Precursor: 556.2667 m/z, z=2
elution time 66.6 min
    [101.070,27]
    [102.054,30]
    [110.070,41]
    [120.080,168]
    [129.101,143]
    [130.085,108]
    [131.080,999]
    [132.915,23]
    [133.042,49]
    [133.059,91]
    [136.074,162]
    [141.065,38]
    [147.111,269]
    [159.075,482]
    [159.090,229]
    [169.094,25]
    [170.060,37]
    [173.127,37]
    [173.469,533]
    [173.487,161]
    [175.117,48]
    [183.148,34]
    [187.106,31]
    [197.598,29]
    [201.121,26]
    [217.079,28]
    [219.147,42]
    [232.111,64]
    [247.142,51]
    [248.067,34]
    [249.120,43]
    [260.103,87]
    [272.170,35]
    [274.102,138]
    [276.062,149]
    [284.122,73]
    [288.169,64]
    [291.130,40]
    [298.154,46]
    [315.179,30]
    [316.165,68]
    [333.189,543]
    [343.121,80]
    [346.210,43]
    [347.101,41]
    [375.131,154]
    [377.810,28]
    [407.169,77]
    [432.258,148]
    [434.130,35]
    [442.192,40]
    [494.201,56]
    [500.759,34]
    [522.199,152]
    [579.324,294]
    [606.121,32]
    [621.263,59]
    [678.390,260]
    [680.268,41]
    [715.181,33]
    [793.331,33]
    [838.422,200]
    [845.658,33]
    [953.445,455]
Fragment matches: immonium F 120.080, y1-H2O 129.101, y1-NH3 130.085, a2 131.080, immonium C(cam) 133.042, b2-H2O 141.065, y1 147.111, b2 159.075, immonium W 159.090, int(VF-CO) 219.147, int(C[+57.0215]V-CO) 232.111, int(VF) 247.142, int(DC[+57.0215]-CO) 248.067, int(C[+57.0215]V) 260.103, b3 274.102, int(DC[+57.0215]) 276.062, y2-H2O 315.179, y2-NH3 316.165, y2 333.189, int(VFV) 346.210, int(ADC[+57.0215]) 347.101, int(DC[+57.0215]V) 375.131, int(C[+57.0215]VF) 407.169, y3 432.258, b4 434.130, int(DC[+57.0215]VF) 522.199, y4 579.324, y5 678.390, b6 680.268, y6 838.422, y7 953.445
Best candidate: SADC[+57.0215]VFVWK [0.99]
Molecular formula: C51H74N12O14S
Error: +1.8 ppm
Bond coverage: 7 of 8
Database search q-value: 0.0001
Neutral mass: 1110.519 Da
Residues whose order the peaks leave open: S1-A2

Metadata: The material is from Labeo rohita. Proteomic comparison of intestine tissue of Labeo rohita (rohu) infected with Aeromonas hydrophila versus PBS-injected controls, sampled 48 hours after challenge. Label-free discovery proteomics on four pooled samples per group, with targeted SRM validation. The protease used was trypsin. Fragmentation: HCD; instrument: Orbitrap Fusion.